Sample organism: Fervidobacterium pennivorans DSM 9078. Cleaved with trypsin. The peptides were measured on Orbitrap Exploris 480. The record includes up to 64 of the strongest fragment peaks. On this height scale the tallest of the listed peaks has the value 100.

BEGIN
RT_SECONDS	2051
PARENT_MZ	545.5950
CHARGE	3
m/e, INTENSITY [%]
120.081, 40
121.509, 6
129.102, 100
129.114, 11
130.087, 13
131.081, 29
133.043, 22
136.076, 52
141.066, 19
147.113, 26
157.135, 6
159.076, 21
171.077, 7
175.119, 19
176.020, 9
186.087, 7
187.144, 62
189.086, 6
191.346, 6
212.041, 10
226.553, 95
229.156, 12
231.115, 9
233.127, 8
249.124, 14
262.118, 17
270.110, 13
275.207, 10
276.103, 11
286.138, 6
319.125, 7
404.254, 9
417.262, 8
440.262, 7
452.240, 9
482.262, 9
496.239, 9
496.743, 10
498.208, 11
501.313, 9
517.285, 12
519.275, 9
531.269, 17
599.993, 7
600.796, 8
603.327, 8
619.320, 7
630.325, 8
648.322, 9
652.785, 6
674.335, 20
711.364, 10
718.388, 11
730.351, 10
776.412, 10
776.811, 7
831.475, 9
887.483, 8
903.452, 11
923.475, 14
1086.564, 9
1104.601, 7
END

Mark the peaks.
120.081,immonium F
129.102,y1-H2O
130.087,y1-NH3
131.081,a2
136.076,immonium Y
141.066,b2-H2O
147.113,y1
159.076,b2
270.110,b3-H2O
275.207,y2
404.254,y3
519.275,y4
600.796,y9++
648.322,y5
674.335,y10++
730.351,y11-NH3++
776.412,y6
923.475,y7
1086.564,y8

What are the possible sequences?
GTEFNYFKEN[Deamidated]EKK
Probability correct: 98%

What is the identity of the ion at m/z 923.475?
m/z 923.475 is labelled y7, which refers to the last 7 residues (FKENEKK), charge 1+.

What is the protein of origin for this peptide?
ABC-type dipeptide transport system, periplasmic component (Ferpe_1837, H9UEE5), residues 277 to 289.

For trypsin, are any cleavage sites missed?
2, C-terminal to K8 and K12.

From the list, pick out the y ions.
y1, y2, y3, y4, y5, y6, y7, y8, y9 and y10.